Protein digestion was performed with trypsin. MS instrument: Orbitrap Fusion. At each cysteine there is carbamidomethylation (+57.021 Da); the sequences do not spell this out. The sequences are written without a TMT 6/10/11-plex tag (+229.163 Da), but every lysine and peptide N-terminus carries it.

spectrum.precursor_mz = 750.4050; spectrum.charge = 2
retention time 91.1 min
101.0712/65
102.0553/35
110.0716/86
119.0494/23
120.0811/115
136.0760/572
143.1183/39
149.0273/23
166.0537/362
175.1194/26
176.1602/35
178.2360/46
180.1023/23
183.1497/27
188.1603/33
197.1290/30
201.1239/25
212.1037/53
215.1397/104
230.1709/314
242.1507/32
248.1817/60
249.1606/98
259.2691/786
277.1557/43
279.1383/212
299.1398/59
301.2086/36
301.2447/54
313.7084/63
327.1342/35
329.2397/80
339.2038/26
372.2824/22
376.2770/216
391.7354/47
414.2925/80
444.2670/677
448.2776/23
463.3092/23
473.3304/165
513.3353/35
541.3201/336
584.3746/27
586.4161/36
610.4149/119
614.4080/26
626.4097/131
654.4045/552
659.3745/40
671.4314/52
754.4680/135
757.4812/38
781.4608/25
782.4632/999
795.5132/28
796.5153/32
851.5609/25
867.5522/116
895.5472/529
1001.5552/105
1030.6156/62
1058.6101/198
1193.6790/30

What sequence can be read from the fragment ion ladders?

The precursor sits at m/z 750.4050 with charge 2+, so the neutral mass is 1498.795 Da.

Start at 1.007 (a proton) and follow the b series from the N-terminus:
b1 329.2397: +328.2324 = V with the terminal +229.16
b2 444.2670: +115.0273 = D
b3 541.3201: +97.0531 = P
b4 654.4045: +113.0844 = L/I
b5 782.4632: +128.0587 = Q
b6 895.5472: +113.0840 = L/I
b7 1058.6101: +163.0629 = Y
End of the b ladder to MH+ - H2O: 423.18 = a gap of unknown composition

Partial sequence: VDPLQLY{423.18}. Read L as L or I.

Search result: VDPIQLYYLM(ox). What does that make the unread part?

423.18 Da is YLM(ox), whose residues add up to 423.183.
Its calculated mass is 1498.794 Da, and the precursor gives 1498.795.

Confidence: 0.99
Assigned peaks: 782.4632 is b5; 444.2670 is b2; 136.0760 is imm(Y); 654.4045 is b4; 895.5472 is b6; 166.0537 is y1; 541.3201 is b3; 230.1709 is cleaved tag; 279.1383 is y2; 1058.6101 is b7; 754.4680 is a5; 626.4097 is a4; 867.5522 is a6; 215.1397 is y2-CH4SO; 249.1606 is int(LY-CO); 329.2397 is b1; 101.0712 is imm(Q); 1030.6156 is a7; 299.1398 is int(YY-CO); 301.2447 is a1; 277.1557 is int(LY); 102.0553 is y1-CH4SO; 327.1342 is int(YY); 242.1507 is int(IQ); 339.2038 is int(PIQ)